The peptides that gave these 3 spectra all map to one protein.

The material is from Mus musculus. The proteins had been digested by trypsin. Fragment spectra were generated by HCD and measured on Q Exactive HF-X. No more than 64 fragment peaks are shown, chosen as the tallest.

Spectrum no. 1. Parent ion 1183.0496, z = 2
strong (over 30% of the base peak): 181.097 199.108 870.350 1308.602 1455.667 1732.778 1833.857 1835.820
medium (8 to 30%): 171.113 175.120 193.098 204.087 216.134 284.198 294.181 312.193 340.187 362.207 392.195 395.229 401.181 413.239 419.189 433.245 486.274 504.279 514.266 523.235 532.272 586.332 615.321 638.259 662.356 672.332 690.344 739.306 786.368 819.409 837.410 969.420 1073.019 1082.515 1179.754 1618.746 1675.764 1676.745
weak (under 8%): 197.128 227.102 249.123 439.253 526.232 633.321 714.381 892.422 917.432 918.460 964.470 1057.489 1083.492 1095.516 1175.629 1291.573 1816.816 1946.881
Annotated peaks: 171.113: PT-CO internal | 181.097: PT-H2O internal | 193.098: a2 | 199.108: PT internal | 227.102: PE internal | 294.181: PTI-H2O internal | 312.193: PTI internal | 340.187: PEI internal | 392.195: y3 | 401.181: b4-H2O | 413.239: PTIT internal | 419.189: b4 | 439.253: PEIV internal | 504.279: a5 | 514.266: b5-H2O | 523.235: y4 | 532.272: b5 | 615.321: b6-H2O | 633.321: b6 | 638.259: y5 | 672.332: b7-H2O | 690.344: b7 | 739.306: y6 | 870.350: y7 | 892.422: b9-H2O | 917.432: y16²⁺ | 969.420: y8 | 1057.489: b10 | 1073.019: y19²⁺ | 1082.515: y9 | 1291.573: y11-NH3 | 1308.602: y11 | 1455.667: y12 | 1618.746: y13 | 1675.764: y14 | 1732.778: y15 | 1816.816: y16-NH3 | 1833.857: y16 | 1946.881: y17
Top candidate: GYPTITGGYFPEIVMTDMNMK (99%)

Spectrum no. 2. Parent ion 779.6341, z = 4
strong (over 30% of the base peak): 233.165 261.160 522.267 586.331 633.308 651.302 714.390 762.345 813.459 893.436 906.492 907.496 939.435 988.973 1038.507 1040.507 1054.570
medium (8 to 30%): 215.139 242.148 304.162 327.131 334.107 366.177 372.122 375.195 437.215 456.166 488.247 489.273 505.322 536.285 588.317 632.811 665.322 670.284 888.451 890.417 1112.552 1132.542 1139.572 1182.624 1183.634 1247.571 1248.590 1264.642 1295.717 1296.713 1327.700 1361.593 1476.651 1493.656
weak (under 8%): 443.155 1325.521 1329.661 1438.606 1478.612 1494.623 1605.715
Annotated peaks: 304.162: y2 | 327.131: b2 | 375.195: y3 | 489.273: VFIE internal | 522.267: y4 | 633.308: y5-H2O | 651.302: y5 | 890.417: b7 | 893.436: y7 | 939.435: b16²⁺ | 988.973: b17²⁺ | 1038.507: b18²⁺ | 1040.507: y8 | 1132.542: b9 | 1139.572: y9 | 1247.571: b10 | 1329.661: y23-NH3²⁺ | 1361.593: b11 | 1476.651: b12
Top candidate: YYNAHIQEIDNDKSSVVVFIEEFAER (99%)

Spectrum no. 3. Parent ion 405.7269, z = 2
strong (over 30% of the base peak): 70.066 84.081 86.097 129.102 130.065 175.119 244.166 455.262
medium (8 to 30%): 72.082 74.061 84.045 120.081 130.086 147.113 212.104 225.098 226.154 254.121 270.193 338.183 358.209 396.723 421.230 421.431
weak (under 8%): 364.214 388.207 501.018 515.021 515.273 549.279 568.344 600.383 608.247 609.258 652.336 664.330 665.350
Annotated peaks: 70.066: P immonium | 84.045: Q-NH3 immonium | 84.081: K-NH3 immonium | 86.097: L/I immonium | 129.102: y1-H2O | 130.086: y1-NH3 | 147.113: y1 | 212.104: PN internal | 225.098: b2-H2O | 226.154: y2-H2O | 244.166: y2 | 338.183: b3-H2O | 358.209: y3 | 396.723: parent-H2O²⁺ | 455.262: y4 | 549.279: b5-H2O | 568.344: y5
Top candidate: QNLPNPK (99%)

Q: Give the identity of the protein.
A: UDP-N-acetylglucosamine transferase subunit ALG13 (Alg13, Q9D8C3).

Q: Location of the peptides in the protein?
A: YYNAHIQEIDNDKSSVVVFIEEFAER (503-528), GYPTITGGYFPEIVMTDMNMK (558-578), QNLPNPK (662-668).

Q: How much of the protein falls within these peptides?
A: Together they cover 54 out of 1166 residues (5%).